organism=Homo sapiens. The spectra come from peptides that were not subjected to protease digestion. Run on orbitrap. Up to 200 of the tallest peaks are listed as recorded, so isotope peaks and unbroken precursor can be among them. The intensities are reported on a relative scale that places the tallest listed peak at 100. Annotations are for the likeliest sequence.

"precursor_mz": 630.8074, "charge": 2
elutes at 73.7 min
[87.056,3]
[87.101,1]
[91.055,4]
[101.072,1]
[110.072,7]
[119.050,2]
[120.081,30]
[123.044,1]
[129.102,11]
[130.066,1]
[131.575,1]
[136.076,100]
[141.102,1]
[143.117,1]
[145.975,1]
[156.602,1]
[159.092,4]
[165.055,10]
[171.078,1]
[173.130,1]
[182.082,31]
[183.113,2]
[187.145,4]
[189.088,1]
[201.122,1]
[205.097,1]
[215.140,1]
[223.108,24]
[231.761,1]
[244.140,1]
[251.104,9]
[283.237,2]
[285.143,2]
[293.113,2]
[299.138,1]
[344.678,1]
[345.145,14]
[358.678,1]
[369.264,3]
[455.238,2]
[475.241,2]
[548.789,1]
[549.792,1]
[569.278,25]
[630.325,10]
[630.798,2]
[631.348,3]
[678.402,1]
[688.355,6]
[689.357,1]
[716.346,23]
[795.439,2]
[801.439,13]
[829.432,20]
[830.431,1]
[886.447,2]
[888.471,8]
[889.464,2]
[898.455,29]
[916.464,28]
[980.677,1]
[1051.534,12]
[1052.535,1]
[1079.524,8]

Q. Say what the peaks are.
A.
* 182.082 = y1
* 345.145 = y2
* 244.140 = b2
* 455.238 = b4
* 569.278 = b5
* 285.143 = b5²⁺
* 716.346 = b6
* 358.678 = b6²⁺
* 829.432 = b7
* 916.464 = b8
* 1079.524 = b9
* 898.455 = b8-H2O
* 688.355 = a6
* 801.439 = a7
* 888.471 = a8
* 1051.534 = a9
* 173.130 = int(LS-CO)
* 183.113 = int(LS-H2O)
* 201.122 = int(LS)
* 223.108 = int(SY-CO)
* 251.104 = int(SY)
* 87.056 = imm N
* 120.081 = imm F
* 136.076 = imm Y
* 689.357 = a6+i
* 830.431 = b7+i
* 1052.535 = a9+i

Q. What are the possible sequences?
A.
* RSPNNFLSYY (confidence 99%)

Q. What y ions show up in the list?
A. y1 and y2.

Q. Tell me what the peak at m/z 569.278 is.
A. The ion b5 accounts for m/z 569.278: the first 5 residues (RSPNN), charge 1+.

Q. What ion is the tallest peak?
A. The signal at m/z 136.076 corresponds to imm Y, namely the immonium ion of tyrosine.

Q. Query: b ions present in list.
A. b2, b4, b5, b6, b7, b8 and b9.